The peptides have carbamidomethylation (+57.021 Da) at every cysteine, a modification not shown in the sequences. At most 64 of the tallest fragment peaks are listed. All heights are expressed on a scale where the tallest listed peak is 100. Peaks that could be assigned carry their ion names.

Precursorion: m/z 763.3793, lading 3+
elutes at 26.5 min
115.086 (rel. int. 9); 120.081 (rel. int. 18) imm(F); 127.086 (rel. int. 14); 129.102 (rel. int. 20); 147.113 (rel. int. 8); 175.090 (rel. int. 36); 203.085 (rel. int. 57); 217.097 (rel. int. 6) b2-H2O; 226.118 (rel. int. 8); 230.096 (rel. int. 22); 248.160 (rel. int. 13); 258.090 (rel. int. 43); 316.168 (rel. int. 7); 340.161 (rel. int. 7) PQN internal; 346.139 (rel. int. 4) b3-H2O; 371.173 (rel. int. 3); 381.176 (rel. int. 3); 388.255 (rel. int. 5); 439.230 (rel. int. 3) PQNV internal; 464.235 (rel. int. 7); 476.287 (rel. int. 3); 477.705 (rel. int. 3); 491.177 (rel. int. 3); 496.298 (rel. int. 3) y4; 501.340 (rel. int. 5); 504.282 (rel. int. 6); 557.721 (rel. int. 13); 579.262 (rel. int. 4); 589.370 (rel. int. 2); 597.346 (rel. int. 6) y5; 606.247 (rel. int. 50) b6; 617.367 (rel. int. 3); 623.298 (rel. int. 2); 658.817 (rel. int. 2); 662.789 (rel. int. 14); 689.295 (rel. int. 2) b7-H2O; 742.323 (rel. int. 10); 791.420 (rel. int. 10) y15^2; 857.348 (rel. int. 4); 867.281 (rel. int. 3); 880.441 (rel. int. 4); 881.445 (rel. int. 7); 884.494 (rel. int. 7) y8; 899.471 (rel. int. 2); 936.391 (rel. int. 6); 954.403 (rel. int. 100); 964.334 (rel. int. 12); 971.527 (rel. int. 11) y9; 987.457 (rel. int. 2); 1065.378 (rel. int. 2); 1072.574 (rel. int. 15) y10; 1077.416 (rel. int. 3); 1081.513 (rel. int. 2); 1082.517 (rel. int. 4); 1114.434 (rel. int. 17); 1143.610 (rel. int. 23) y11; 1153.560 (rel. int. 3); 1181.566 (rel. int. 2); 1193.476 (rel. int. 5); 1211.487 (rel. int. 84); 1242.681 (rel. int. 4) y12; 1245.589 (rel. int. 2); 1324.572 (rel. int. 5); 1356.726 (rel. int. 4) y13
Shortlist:
#1 FSEQGGTPQNVATSSSLTAHLR	good, 90%
Theoretical neutral mass: 2287.1193 Da; Precursor error: -1.4 ppm; Share of listed intensity explained: 23%; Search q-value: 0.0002; From protein: Anaphase-promoting complex subunit 1 (ANAPC1, Q9H1A4); Precursor neutral mass: 2287.116 Da; Order not shown by the fragments: F1-G6, P8-Q9, S15-L17, A19-R22

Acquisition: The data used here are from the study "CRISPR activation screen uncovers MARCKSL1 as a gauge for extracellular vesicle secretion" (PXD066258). Species: Homo sapiens. The study asks how cells balance plasma membrane budding and late endosome fusion in extracellular vesicle release, following up a CRISPRa screen that identified MARCKSL1 as a regulator of CD63 surface display. These runs are gel bands from TurboID proximity biotinylation pull-downs used to find MARCKSL1 interaction partners in human cells. Protein digestion was performed with trypsin. Precursors were fragmented using HCD.